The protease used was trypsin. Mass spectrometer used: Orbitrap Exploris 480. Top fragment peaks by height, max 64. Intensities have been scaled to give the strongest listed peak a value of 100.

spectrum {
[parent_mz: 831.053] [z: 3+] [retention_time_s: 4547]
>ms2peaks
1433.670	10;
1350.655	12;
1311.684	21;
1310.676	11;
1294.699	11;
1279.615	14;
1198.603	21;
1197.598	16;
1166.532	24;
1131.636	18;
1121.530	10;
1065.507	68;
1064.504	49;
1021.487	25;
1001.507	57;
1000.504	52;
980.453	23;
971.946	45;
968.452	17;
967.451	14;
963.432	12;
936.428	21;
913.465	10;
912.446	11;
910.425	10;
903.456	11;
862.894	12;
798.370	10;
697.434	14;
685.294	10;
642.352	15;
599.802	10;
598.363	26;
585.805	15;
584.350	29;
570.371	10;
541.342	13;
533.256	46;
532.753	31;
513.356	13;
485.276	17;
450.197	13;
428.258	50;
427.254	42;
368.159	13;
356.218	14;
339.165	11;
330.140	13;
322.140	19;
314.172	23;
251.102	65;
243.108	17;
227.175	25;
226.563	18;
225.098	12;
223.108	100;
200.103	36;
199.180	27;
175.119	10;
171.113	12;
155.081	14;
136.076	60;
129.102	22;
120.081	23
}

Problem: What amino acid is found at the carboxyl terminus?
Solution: Serine (S)

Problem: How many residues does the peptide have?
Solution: The peptide is 21 residues long.

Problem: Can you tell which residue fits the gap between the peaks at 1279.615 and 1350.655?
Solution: gap=71.040; residue=alanine (A); residue mass=71.037

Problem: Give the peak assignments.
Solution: y(2)+ +HS (243.11), y(3)+ +S (330.14), y(8)+ (980.45), y(9)+ +W (1166.53), y(10)+ +L (1279.62), y(11)+ +A (1350.66), y(13)++ +NM (798.37), y(14)++ +E (862.89), y(15)++ +F (936.43), y(16)++ +A (971.95), y(17)++ +V (1021.49), b(2)+ +SY (251.10), b(3)+ +A (322.14), b(4)+ +Q (450.20), b(16)++ (967.45), y(2)-H2O+ (225.10), y(8)-NH3+ (963.43), a(2)+ (223.11), Imm-F (120.08), Imm-Y (136.08)

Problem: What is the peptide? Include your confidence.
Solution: SYAQVAFENMALWHERDISHS
Probability correct: 0.99

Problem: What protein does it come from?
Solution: Adenylosuccinate lyase (Ferpe_1988, H9UEU3), residues 286 to 306.

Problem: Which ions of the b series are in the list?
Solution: b2, b3, b4 and b16.

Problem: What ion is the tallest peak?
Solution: Ion a(2)+ is the peak at m/z 223.108: the first 2 residues (SY), charge 1+, minus CO.

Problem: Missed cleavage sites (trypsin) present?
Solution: The peptide has 1, after R16.